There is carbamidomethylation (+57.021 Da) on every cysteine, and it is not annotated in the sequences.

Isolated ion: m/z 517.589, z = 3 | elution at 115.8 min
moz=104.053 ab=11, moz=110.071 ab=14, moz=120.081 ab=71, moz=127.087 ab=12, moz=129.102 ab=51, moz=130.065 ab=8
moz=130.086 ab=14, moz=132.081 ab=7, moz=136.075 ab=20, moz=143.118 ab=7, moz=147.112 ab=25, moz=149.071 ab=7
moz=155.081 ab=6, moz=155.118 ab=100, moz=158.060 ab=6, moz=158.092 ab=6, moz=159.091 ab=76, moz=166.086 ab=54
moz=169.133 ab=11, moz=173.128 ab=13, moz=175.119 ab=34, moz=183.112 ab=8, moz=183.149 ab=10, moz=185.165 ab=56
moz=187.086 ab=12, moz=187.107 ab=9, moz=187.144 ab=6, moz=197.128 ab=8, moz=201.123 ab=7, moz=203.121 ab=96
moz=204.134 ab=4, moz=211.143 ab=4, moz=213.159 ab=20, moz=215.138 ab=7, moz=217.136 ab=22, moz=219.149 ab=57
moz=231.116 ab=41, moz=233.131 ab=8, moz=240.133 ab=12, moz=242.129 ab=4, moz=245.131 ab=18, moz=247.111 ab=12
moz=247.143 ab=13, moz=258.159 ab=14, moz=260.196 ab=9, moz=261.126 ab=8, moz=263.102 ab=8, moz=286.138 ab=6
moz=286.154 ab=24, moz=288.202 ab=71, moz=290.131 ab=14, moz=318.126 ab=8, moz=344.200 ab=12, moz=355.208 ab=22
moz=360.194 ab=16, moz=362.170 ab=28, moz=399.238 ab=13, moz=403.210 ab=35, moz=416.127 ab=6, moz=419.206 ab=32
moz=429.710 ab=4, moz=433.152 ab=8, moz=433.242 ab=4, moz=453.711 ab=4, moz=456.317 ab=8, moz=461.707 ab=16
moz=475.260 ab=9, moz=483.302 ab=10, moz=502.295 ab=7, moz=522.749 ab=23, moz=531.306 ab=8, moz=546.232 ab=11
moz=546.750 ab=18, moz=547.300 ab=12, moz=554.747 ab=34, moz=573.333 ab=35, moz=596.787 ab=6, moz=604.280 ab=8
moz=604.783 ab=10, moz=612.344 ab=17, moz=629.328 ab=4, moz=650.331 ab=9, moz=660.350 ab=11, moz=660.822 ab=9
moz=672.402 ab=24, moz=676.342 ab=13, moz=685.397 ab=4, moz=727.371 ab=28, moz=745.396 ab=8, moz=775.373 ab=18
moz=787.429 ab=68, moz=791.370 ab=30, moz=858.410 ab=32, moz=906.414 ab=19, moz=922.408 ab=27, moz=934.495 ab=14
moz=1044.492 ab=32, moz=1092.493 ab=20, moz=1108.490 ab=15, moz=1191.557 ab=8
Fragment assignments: 175.119 (y1 +R), 403.210 (y3 +PM), 531.306 (y4 +K), 660.350 (y5 +E), 775.373 (y6 +D), 922.408 (y7 +M(+15.99)), 461.707 (y7^2), 1108.490 (y8 +W), 554.747 (y8^2), 604.280 (y9^2 +V), 660.822 (y10^2 +L), 231.116 (b2 +VM), 344.200 (b3 +L), 158.092 (y1-NH3), 858.410 (y7-CH4SO), 429.710 (y7-CH4SO^2), 1044.492 (y8-CH4SO), 522.749 (y8-CH4SO^2), 546.232 (y8-NH3^2), 203.121 (a2), 399.238 (int(LVW)), 104.053 (immonium M), 159.091 (immonium W), 604.783 (y9^2+i)
Top hit: VMLVWM(+15.99)DEKPMR (prob. 55%); VMLVWMDEKPM(+15.99)R (prob. 45%)
Observed mass: 1549.745 Da

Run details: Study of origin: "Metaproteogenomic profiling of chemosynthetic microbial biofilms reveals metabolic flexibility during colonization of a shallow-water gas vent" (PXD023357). Experimental condition: organism: microbial mat metagenome (Epsilon- and Gammaproteobacteria); material: filamentous microbial biofilm; setting: shallow-water marine gas vent, about 3 m depth; extract: total protein, Laemmli buffer and urea, in-gel trypsin digest; method: label-free nanoLC-MS/MS, C18, Q Exactive HF, data-dependent acquisition. Protease used: trypsin.